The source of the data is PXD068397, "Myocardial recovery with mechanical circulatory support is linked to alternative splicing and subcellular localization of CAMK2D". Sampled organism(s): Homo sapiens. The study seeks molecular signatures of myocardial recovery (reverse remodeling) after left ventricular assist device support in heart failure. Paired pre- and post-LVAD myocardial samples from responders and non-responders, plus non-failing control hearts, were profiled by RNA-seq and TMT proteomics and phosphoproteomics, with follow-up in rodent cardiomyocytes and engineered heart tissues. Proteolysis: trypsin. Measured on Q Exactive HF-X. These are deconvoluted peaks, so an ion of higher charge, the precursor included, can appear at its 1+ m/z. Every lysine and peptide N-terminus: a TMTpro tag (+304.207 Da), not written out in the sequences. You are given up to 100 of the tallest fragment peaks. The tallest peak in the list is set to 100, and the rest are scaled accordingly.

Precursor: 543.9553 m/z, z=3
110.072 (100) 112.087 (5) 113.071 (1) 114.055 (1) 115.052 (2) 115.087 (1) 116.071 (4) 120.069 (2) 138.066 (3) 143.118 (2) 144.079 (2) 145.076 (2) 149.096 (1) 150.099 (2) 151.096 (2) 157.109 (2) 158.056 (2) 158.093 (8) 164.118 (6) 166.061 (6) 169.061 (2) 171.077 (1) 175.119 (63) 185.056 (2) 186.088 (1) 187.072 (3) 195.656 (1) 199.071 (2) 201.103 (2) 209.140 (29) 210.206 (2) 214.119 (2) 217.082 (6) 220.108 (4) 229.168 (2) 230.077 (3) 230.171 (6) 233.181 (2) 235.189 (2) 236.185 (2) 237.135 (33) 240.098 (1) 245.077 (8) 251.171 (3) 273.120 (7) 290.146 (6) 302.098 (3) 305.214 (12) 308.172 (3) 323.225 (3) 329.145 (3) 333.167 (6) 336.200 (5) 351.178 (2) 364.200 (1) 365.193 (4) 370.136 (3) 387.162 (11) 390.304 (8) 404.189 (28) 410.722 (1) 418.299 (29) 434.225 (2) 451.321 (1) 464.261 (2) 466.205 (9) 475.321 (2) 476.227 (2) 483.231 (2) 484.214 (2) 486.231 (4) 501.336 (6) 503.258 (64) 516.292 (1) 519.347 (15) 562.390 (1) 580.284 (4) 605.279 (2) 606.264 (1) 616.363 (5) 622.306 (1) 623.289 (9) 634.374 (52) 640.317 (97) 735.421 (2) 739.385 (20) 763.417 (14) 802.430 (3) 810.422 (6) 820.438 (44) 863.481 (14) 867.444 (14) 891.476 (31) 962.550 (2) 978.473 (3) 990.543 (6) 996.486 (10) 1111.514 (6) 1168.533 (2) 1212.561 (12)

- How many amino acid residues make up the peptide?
  Residues: 12.

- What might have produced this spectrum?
  LTDEGAVHVNDR (99%)

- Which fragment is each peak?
  * 110.072 = immonium H
* 112.087 = immonium R-NH3
* 157.109 = y1-H2O
* 158.093 = y1-NH3
* 169.061 = int EG-H2O
* 175.119 = y1
* 187.072 = int EG
* 199.071 = int TD-H2O
* 209.140 = int VH-CO
* 214.119 = int VN
* 217.082 = int TD
* 230.077 = int ND
* 237.135 = int VH
* 245.077 = int DE
* 273.120 = y2-NH3
* 290.146 = y2
* 302.098 = int DEG
* 305.214 = cleaved tag
* 308.172 = int AVH
* 329.145 = int VND
* 351.178 = int HVN
* 365.193 = int GAVH
* 387.162 = y3-NH3
* 390.304 = a1
* 404.189 = y3
* 418.299 = b1
* 434.225 = y8^2
* 466.205 = int HVND
* 486.231 = y4-NH3
* 501.336 = b2-H2O
* 503.258 = y4
* 519.347 = b2
* 616.363 = b3-H2O
* 622.306 = y5-H2O
* 623.289 = y5-NH3
* 634.374 = b3
* 640.317 = y5
* 735.421 = a4
* 739.385 = y6
* 763.417 = b4
* 802.430 = b5-H2O
* 810.422 = y7
* 820.438 = b5
* 863.481 = a6
* 867.444 = y8
* 891.476 = b6
* 962.550 = a7
* 978.473 = y9-H2O
* 990.543 = b7
* 996.486 = y9
* 1111.514 = y10
* 1212.561 = y11

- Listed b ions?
  b1, b2, b3, b4, b5, b6 and b7.